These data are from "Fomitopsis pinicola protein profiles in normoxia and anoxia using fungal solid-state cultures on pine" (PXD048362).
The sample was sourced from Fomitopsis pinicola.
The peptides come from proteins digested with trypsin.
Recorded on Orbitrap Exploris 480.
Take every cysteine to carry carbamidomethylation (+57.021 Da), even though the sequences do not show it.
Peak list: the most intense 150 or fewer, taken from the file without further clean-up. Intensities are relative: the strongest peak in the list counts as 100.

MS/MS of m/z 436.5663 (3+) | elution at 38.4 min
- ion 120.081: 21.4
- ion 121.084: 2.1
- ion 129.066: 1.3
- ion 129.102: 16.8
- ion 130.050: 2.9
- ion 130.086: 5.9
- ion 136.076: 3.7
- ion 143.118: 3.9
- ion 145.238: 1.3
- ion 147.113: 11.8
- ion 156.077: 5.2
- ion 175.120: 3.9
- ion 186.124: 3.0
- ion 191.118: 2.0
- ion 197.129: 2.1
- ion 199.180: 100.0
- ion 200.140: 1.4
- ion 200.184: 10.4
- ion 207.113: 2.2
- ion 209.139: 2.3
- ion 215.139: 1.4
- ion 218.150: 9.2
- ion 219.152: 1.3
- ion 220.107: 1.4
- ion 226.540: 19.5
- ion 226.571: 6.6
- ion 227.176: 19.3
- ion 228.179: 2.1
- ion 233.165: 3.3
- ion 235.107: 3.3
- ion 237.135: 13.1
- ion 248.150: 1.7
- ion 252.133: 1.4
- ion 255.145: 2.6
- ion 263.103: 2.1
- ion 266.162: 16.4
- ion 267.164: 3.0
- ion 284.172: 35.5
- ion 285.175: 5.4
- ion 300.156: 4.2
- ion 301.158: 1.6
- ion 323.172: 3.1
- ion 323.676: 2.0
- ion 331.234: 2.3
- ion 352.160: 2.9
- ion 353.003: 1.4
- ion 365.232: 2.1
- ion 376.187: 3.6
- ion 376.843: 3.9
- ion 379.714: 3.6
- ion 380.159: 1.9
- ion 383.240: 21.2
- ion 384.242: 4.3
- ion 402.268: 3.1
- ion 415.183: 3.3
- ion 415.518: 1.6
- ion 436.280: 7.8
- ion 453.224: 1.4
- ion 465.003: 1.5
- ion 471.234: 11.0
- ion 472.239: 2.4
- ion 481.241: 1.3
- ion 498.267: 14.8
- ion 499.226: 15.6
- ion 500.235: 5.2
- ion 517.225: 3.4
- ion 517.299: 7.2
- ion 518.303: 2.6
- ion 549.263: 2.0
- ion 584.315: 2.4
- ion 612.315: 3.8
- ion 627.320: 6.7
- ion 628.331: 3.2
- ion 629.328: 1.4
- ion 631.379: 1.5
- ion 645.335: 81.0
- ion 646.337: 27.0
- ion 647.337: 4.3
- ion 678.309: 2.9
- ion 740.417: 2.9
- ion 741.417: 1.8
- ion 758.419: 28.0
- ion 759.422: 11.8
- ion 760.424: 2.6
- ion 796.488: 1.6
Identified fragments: 147.113 y1 +K, 218.150 y2 +A, 331.234 y3 +I, 402.268 y4 +A, 517.299 y5 +D, 186.124 b2 +GK, 549.263 b5 +SFE, 678.309 b6 +E, 129.102 y1-18, 130.086 y1-17, 200.140 y2-18, 255.145 b3-18, 120.081 immonium F, 121.084 immonium F isotope, 219.152 y2 isotope, 518.303 y5 isotope
Putative peptide: GKSFEEIDAIAK
Estimated probability: 90%
Modifications: none
Molecular formula: C58H94N14O20
Theoretical neutral mass: 1306.6769 Da
Precursor error: +0.1 ppm
Share of listed intensity explained: 14%
Bond coverage: 8 of 11
From protein: Glycoside hydrolase family 5 domain-containing protein (FOMPIDRAFT_127526, S8EBG0)
Neutral mass: 1306.677 Da